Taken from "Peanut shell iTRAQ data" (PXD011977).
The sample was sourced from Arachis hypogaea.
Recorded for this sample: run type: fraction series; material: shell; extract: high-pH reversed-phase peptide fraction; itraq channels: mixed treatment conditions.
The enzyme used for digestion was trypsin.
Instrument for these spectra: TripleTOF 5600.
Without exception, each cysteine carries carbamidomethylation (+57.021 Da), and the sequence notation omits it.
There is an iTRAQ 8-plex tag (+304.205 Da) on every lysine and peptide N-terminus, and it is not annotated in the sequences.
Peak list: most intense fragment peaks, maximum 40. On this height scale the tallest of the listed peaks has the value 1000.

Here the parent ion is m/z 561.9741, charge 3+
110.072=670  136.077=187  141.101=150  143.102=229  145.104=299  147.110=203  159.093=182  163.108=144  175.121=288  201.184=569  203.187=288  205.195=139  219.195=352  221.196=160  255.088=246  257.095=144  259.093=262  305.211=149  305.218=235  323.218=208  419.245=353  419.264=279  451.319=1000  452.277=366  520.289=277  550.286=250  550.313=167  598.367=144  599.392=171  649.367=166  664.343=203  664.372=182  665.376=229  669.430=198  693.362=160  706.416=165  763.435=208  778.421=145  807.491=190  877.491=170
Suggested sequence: NMVESLSVPTFR, good, 90%
Calculated monoisotopic mass: 1682.8968 Da; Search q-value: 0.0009; From protein: Dihydrolipoamide acetyltransferase component of pyruvate dehydrogenase complex (DS421_19g671500, A0A6B9VDK1)
Matched peaks:
- 175.121: y1
- 520.289: y4
- 419.264: b1
- 550.286: b2
- 649.367: b3
- 778.421: b4
- 305.218: whole tag